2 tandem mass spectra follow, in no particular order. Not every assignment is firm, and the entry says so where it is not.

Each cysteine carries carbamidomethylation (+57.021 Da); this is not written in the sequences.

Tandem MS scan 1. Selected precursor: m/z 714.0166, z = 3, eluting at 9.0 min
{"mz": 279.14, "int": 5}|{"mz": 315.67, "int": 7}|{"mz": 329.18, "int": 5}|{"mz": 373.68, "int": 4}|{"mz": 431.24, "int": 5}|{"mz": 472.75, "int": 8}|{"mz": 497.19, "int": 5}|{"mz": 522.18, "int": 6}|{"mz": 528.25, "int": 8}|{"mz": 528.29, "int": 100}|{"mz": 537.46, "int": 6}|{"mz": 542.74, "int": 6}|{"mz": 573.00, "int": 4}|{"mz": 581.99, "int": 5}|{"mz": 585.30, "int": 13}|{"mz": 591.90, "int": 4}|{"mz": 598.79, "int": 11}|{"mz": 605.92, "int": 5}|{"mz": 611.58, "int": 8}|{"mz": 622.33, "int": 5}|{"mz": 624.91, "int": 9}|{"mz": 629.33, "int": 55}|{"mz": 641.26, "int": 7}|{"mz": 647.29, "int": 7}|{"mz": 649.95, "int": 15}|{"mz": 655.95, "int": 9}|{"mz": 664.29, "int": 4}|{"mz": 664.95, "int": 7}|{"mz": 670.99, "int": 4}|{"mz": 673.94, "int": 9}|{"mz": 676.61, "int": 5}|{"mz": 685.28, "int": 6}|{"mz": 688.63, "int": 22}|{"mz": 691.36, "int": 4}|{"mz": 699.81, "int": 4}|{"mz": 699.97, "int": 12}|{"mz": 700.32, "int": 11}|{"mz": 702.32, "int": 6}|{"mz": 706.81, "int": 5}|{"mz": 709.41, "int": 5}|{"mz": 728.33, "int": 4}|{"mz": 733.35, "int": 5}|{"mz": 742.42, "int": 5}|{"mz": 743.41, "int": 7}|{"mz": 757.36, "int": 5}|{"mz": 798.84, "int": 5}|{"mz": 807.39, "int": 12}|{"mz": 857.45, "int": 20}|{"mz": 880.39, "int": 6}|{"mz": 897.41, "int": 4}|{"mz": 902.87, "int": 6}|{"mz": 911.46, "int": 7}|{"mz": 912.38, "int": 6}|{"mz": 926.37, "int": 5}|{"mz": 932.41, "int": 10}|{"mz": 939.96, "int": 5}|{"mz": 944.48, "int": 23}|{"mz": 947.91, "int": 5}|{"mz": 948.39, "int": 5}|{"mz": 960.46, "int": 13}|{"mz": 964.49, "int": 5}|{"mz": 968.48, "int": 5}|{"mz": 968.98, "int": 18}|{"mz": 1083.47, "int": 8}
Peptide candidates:
#1 GFGGMNHPVWISDLTPQQR (0.99)
Assignments: 431.24 -> y3, 528.29 -> y4, 629.33 -> y5, 742.42 -> y6, 857.45 -> y7, 944.48 -> y8, 472.75 -> y8^2, 622.33 -> y10^2, 911.46 -> y15^2, 939.96 -> y16^2, 968.48 -> y17^2, 897.41 -> b9, 1083.47 -> b10, 598.79 -> b11^2, 699.81 -> b13^2, 880.39 -> b9-NH3

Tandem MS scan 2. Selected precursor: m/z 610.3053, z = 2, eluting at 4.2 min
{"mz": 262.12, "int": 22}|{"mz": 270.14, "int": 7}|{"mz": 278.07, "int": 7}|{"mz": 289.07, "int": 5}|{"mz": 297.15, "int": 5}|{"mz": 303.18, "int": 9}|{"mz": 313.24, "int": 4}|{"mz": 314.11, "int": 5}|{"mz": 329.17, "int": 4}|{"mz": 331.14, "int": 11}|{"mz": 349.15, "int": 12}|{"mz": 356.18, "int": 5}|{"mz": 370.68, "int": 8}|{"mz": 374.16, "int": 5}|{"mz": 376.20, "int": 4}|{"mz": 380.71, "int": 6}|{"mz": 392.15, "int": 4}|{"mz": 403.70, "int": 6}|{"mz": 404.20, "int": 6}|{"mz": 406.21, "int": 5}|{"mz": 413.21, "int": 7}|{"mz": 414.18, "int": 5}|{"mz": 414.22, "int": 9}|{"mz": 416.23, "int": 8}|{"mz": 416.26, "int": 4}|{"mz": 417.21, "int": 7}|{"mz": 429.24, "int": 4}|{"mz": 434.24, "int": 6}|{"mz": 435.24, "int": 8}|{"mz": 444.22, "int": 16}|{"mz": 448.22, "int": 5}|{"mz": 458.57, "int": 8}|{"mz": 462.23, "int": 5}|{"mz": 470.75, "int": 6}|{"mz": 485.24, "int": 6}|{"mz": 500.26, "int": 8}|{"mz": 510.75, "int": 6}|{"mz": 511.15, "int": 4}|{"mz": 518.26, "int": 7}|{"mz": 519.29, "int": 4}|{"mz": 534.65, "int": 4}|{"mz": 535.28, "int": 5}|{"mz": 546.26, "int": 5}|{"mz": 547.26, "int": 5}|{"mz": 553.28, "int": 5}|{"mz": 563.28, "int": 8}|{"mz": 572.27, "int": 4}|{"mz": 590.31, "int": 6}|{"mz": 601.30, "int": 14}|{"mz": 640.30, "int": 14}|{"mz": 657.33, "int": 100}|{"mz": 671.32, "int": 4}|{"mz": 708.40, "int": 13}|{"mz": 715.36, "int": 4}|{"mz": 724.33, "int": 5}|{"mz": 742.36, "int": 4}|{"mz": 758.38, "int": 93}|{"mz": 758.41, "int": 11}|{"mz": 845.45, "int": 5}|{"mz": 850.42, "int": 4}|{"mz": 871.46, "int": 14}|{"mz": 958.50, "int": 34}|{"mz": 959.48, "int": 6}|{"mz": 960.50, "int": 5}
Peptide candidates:
#1 KEGREGTWEK (0.50)
Assignments: 462.23 -> y3, 563.28 -> y4, 546.26 -> y9^2, 657.33 -> b6, 329.17 -> b6^2, 758.38 -> b7, 444.22 -> y3-H2O, 297.15 -> b3-H2O, 640.30 -> b6-NH3, 370.68 -> b7-H2O^2, 601.30 -> parent-H2O^2

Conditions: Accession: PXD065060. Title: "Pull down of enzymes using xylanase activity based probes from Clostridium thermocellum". The sample under study is from Acetivibrio thermocellus DSM 2360. Conditions of this sample: strain: DSM 2360; material: secretome; medium: MTC medium with cellobiose. Peptides were generated by digestion with trypsin. Instrument | timsTOF HT.